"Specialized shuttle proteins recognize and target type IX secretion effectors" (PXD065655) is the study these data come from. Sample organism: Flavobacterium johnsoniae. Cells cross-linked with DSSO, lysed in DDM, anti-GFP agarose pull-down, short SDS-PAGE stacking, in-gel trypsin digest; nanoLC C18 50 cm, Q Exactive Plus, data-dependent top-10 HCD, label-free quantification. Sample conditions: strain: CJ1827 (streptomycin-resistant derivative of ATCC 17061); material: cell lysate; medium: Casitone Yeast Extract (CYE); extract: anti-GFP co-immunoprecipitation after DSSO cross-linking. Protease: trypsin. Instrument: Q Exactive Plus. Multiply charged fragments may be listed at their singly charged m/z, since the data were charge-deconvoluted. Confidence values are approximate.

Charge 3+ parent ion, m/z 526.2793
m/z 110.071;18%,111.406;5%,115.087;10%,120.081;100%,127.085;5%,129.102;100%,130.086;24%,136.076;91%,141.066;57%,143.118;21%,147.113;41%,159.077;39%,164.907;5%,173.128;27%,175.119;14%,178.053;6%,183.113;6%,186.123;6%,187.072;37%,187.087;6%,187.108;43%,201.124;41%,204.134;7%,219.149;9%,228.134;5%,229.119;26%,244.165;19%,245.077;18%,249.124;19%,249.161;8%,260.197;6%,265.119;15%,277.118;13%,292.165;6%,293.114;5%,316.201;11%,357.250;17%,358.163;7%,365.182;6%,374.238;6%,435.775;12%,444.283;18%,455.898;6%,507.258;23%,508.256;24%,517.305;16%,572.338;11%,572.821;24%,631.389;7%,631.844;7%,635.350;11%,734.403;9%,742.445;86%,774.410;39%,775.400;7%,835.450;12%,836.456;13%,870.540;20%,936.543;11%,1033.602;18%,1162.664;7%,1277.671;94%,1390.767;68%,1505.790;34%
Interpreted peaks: y1 at 147.113, y2 at 260.197, y3 at 357.250, y4 at 444.283, y5 at 572.338, y7 at 742.445, y8 at 870.540, y8 2+ at 435.775, y9 at 1033.602, y9 2+ at 517.305, y11 at 1277.671, y12 at 1390.767, y13 at 1505.790, b2 at 187.072, y1-H2O at 129.102, y1-NH3 at 130.086, y10-H2O 2+ at 572.821, a2 at 159.077, int. KG at 186.123, int. DL-CO at 201.124, int. DL at 229.119, int. DE at 245.077, int. EY-CO at 265.119, int. YK at 292.165, int. EY at 293.114, int. LDE at 358.163, imm(Y) at 136.076
Plausible peptides:
- ADLDEYKGLQSPLK (99%)
Mods: none
Chemical formula: C70H113N17O24
Calculated mass: 1575.8144 Da
Precursor error: +1.0 ppm
Share of listed intensity explained: 59%
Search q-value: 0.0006
Protein: ATP-dependent exonuclease (SAMN05444388_10984, A0A1M5S170)
Species: Flavobacterium johnsoniae
Measured neutral mass: 1575.816 Da